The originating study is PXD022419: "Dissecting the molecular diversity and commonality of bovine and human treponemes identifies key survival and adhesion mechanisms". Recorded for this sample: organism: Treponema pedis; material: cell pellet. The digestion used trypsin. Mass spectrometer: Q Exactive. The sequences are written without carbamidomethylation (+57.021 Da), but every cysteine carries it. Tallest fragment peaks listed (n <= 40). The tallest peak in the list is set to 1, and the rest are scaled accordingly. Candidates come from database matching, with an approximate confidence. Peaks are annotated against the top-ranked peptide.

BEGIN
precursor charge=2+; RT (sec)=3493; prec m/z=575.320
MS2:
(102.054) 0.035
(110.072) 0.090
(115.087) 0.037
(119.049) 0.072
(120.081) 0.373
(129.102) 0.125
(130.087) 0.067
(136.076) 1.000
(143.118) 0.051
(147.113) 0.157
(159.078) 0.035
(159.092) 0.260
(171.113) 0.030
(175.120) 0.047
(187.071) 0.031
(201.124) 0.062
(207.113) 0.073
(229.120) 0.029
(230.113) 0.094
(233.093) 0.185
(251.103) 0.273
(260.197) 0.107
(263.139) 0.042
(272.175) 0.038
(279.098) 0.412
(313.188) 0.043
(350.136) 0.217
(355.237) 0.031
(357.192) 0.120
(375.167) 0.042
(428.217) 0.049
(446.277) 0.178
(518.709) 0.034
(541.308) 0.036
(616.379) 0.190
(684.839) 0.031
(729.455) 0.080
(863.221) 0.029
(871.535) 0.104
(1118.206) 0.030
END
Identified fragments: 147.113 (y1 +K); 260.197 (y2 +L); 446.277 (y3 +W); 616.379 (y5 +GL); 871.535 (y8 +AAI); 279.098 (b2 +YD); 350.136 (b3 +A); 129.102 (y1-H2O); 130.087 (y1-NH3); 251.103 (a2); 143.118 (int IG-CO); 159.078 (int DA-CO); 171.113 (int IG); 187.071 (int DA); 313.188 (int AAIG); 355.237 (int AIGL); 357.192 (int GLW); 136.076 (immonium Y); 159.092 (immonium W)
Candidates, best first:
1. YDAAIGLWLK	99%
Modified residues: none
Chemical formula: C56H84N12O14
Share of listed intensity explained: 69%
Bonds covered: 6 of 9
Source protein: Bifunctional purine biosynthesis protein PurH (purH, S5ZNV0)
Observed mass: 1148.625 Da